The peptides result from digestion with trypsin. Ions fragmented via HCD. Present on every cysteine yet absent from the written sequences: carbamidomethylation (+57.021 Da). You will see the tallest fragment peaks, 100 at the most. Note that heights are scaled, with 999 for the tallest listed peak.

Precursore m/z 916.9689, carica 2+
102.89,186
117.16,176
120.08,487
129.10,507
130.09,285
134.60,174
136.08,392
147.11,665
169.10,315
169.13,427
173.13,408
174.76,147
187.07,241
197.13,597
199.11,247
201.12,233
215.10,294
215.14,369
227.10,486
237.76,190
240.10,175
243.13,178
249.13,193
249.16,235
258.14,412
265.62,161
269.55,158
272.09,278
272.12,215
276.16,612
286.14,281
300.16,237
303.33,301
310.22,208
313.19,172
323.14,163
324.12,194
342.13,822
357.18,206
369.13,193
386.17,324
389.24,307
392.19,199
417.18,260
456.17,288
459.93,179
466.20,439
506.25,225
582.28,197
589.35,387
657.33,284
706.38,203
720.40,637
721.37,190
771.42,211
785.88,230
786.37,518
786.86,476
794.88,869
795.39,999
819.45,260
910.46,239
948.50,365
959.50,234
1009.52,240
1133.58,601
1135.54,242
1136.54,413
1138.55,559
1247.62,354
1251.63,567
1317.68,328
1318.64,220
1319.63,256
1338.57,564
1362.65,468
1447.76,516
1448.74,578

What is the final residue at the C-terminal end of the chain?
Lysine, i.e. K.

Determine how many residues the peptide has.
16 residues.

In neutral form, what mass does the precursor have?
1831.923 Da; that is (m/z − 1.00728) times 2.

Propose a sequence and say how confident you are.
VDGNPVIEVQYLEETK
Conf.: 98%
Alternatives: none

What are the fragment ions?
y1 = 147.11 | y4 = 506.25 | y7 = 910.46 | y8 = 1009.52 | y9 = 1138.55 | y10 = 1251.63 | y12 = 1447.76 | b2 = 215.10 | b3 = 272.12 | b4 = 386.17 | b6 = 582.28 | y1-H2O = 129.10 | y1-NH3 = 130.09 | b4-NH3 = 369.13 | b5-NH3 = 466.20 | int. EVQ = 357.18 | immonium Y = 136.08

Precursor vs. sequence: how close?
The calculated m/z comes out at 916.9675, for an error of +1.6 ppm.

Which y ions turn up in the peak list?
y1, y4, y7, y8, y9, y10 and y12.

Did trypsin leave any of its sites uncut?
Missed cleavages: none.